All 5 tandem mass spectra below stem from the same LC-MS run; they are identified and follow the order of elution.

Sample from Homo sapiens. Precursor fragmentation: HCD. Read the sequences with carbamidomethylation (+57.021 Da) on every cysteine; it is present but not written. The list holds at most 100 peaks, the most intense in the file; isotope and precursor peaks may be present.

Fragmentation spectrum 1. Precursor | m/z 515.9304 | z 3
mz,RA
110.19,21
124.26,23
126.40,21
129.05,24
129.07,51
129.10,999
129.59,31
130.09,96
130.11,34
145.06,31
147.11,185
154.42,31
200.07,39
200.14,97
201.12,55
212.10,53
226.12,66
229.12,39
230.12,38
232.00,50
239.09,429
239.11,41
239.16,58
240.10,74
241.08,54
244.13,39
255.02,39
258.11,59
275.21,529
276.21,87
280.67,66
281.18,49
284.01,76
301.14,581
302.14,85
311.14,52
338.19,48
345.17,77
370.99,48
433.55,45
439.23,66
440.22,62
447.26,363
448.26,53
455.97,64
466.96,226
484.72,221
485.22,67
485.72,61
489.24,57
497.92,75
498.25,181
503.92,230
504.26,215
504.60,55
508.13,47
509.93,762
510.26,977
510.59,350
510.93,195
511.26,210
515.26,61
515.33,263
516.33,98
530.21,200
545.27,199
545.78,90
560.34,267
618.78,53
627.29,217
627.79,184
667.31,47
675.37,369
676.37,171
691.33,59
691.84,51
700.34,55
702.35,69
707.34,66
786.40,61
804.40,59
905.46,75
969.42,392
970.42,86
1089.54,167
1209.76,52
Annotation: y1 at 147.11 | y2 at 275.21 | y4 at 447.26 | y5 at 560.34 | y5^2 at 280.67 | y6 at 675.37 | y6^2 at 338.19 | y7 at 804.40 | y8 at 905.46 | y10 at 1089.54 | y10^2 at 545.27 | b2 at 258.11 | b13^2 at 700.34 | y1-H2O at 129.10 | y1-NH3 at 130.09 | y2-NH3^2 at 129.59 | y7-H2O at 786.40 | b2-H2O at 240.10 | b2-NH3 at 241.08 | b3-H2O at 311.14 | b4-H2O at 439.23 | b4-NH3 at 440.22 | b9-NH3 at 969.42 | b9-H2O^2 at 484.72 | b12-H2O^2 at 627.29 | b13-H2O^2 at 691.33 | a2 at 230.12 | parent-H2O^3 at 509.93 | parent-NH3^3 at 510.26 | internal-AK at 200.14 | internal-DL-CO at 201.12 | internal-DL at 229.12 | internal-DK at 244.13 | internal-PSTED at 530.21 | y1-H2O isotope at 130.11 | y2 isotope at 276.21 | y5^2 isotope at 281.18 | y4 isotope at 448.26 | parent-NH3^3 isotope at 510.59 | parent-NH3^3 2nd isotope at 510.93 | parent-NH3^3 3rd isotope at 511.26 | b12-H2O^2 isotope at 627.79 | y6 isotope at 676.37 | b13-H2O^2 isotope at 691.84 | b9-NH3 isotope at 970.42
Putative peptide: QEAKPSTEDLGDKK [99%]

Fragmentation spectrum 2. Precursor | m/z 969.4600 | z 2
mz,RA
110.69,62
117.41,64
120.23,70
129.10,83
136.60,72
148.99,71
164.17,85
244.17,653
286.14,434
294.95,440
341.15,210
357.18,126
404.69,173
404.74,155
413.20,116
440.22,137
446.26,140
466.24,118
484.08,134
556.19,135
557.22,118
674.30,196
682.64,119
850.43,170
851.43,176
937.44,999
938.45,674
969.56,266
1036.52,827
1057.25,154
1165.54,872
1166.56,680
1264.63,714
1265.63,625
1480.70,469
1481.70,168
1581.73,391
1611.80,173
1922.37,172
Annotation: y2 at 244.17 | y4 at 446.26 | y8 at 850.43 | y9 at 937.44 | y10 at 1036.52 | y11 at 1165.54 | y12 at 1264.63 | y14 at 1480.70 | y15 at 1581.73 | b3 at 286.14 | b4 at 357.18 | b7 at 674.30 | y1-H2O at 129.10 | b5-H2O at 440.22 | y8 isotope at 851.43 | y12 isotope at 1265.63 | y14 isotope at 1481.70
Putative peptide: VADATSEVEVSSTSETTPK [99%]

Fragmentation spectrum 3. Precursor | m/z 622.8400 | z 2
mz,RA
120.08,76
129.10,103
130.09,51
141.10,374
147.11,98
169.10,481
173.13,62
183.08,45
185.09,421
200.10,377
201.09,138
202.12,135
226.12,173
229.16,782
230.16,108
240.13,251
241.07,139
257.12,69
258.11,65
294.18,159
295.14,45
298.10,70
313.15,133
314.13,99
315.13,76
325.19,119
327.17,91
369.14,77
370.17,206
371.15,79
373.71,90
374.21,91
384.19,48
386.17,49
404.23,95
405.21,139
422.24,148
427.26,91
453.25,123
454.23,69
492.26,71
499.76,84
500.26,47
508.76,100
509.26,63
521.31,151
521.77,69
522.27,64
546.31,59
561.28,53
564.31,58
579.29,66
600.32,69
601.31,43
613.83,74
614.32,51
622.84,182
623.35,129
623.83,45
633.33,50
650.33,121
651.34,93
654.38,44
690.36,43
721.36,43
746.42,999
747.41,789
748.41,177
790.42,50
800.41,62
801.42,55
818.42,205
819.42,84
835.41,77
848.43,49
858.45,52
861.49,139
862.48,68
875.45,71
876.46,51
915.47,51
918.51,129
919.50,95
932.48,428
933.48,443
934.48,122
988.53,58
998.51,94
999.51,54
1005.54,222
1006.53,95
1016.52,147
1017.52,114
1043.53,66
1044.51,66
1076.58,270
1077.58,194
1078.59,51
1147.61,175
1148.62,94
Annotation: y2 at 229.16 | y4 at 427.26 | y5 at 564.31 | y6 at 651.34 | y8 at 861.49 | y9 at 918.51 | y10 at 1005.54 | y11 at 1076.58 | y12 at 1147.61 | b2 at 169.10 | b3 at 240.13 | b4 at 327.17 | b5 at 384.19 | b9 at 818.42 | b10 at 915.47 | b11 at 1016.52 | b11^2 at 508.76 | y5-H2O at 546.31 | y6-H2O at 633.33 | y7-H2O at 746.42 | y7-H2O^2 at 373.71 | y8-H2O^2 at 422.24 | b9-H2O at 800.41 | b11-H2O at 998.51 | b11-H2O^2 at 499.76 | a2 at 141.10 | a9 at 790.42 | a11 at 988.53 | parent-H2O^2 at 613.83 | parent-NH3^2 at 614.32 | parent^2 at 622.84 | internal-ASGP at 313.15 | y2 isotope at 230.16 | b11-H2O^2 isotope at 500.26 | b11^2 isotope at 509.26 | parent^2 isotope at 623.35 | b9 isotope at 819.42 | b11-H2O isotope at 999.51 | b11 isotope at 1017.52 | y11 isotope at 1077.58 | y11 2nd isotope at 1078.59 | y12 isotope at 1148.62
Putative peptide: PAASGPLSHPTPL [90%]

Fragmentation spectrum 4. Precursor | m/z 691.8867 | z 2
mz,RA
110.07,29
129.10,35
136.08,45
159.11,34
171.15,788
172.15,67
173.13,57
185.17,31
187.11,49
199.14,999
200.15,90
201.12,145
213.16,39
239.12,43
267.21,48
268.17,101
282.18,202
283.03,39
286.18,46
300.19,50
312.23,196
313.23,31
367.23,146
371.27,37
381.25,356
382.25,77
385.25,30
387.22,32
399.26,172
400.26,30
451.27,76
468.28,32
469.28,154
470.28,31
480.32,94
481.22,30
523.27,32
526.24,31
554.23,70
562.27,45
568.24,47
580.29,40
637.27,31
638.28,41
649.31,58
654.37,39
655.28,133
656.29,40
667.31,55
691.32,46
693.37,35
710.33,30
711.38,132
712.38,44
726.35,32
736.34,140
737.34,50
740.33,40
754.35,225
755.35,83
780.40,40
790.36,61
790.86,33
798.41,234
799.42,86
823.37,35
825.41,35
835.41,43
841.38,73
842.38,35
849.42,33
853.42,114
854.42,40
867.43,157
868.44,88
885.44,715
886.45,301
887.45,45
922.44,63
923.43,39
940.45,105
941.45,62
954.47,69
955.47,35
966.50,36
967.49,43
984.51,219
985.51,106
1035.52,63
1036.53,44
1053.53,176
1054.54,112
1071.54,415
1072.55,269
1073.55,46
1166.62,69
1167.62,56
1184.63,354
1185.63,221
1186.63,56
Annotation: y4 at 469.28 | y7 at 711.38 | y8 at 798.41 | y9 at 885.44 | y10 at 984.51 | y11 at 1071.54 | y12 at 1184.63 | b2 at 199.14 | b3 at 312.23 | b4 at 399.26 | y2-H2O at 213.16 | y4-H2O at 451.27 | y8-H2O at 780.40 | y9-H2O at 867.43 | y10-H2O at 966.50 | y10-NH3 at 967.49 | y11-H2O at 1053.53 | y12-H2O at 1166.62 | b4-H2O at 381.25 | b5-H2O at 480.32 | a2 at 171.15 | a4 at 371.27 | internal-SV-CO at 159.11 | internal-LS-CO at 173.13 | internal-SV at 187.11 | internal-LS at 201.12 | internal-HT at 239.12 | internal-VLS-H2O at 282.18 | internal-VLS at 300.19 | internal-LSVS at 387.22 | Imm-H at 110.07 | a2 isotope at 172.15 | b2 isotope at 200.15 | b3 isotope at 313.23 | b4-H2O isotope at 382.25 | b4 isotope at 400.26 | y4 isotope at 470.28 | y8 isotope at 799.42 | y9-H2O isotope at 868.44 | y9 isotope at 886.45 | y9 2nd isotope at 887.45 | y10 isotope at 985.51 | y11-H2O isotope at 1054.54 | y11 isotope at 1072.55 | y11 2nd isotope at 1073.55 | y12-H2O isotope at 1167.62 | y12 isotope at 1185.63 | y12 2nd isotope at 1186.63
Putative peptide: VVLSVSSGGQHTVL [99%]

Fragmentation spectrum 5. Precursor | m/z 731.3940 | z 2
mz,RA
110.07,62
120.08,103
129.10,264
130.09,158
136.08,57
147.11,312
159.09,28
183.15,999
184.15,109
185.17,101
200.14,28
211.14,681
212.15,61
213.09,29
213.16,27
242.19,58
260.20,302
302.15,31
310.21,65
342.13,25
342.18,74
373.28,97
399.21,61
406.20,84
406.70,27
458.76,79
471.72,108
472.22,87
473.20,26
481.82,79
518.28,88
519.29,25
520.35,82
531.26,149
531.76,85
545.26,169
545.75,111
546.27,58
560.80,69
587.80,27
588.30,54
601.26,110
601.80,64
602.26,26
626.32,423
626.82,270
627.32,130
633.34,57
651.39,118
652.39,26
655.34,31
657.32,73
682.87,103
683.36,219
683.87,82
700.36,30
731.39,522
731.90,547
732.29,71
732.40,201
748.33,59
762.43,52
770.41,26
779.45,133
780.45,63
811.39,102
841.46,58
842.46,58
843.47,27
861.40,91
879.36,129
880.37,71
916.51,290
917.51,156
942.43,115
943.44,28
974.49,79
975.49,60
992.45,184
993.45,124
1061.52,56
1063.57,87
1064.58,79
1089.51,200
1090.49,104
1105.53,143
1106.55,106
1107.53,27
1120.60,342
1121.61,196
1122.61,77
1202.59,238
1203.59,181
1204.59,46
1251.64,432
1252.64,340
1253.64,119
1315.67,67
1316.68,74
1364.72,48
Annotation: y1 at 147.11 | y2 at 260.20 | y3 at 373.28 | y4 at 520.35 | y5 at 651.39 | y6 at 779.45 | y7 at 916.51 | y7^2 at 458.76 | y8 at 1063.57 | y9 at 1120.60 | y9^2 at 560.80 | y10 at 1251.64 | y10^2 at 626.32 | y11 at 1364.72 | y11^2 at 682.87 | b2 at 211.14 | b3 at 342.18 | b4 at 399.21 | b7 at 811.39 | b7^2 at 406.20 | b8 at 942.43 | b8^2 at 471.72 | b9 at 1089.51 | b9^2 at 545.26 | b10 at 1202.59 | b10^2 at 601.80 | b11 at 1315.67 | y1-H2O at 129.10 | y1-NH3 at 130.09 | y2-H2O at 242.19 | y6-NH3 at 762.43 | a2 at 183.15 | parent^2 at 731.39 | internal-IMG at 302.15 | internal-MGFH at 473.20 | Imm-H at 110.07 | Imm-F at 120.08 | a2 isotope at 184.15 | b2 isotope at 212.15 | b7^2 isotope at 406.70 | b8^2 isotope at 472.22 | b9^2 isotope at 545.75 | y10^2 isotope at 626.82 | y10^2 2nd isotope at 627.32 | y5 isotope at 652.39 | parent^2 isotope at 731.90 | parent^2 2nd isotope at 732.40 | y6 isotope at 780.45 | y7 isotope at 917.51 | b8 isotope at 943.44 | y8 isotope at 1064.58 | y9 isotope at 1121.61 | y9 2nd isotope at 1122.61 | b10 isotope at 1203.59 | b10 2nd isotope at 1204.59 | y10 isotope at 1252.64 | y10 2nd isotope at 1253.64 | b11 isotope at 1316.68
Putative peptide: PIMGFHQMFLLK [99%]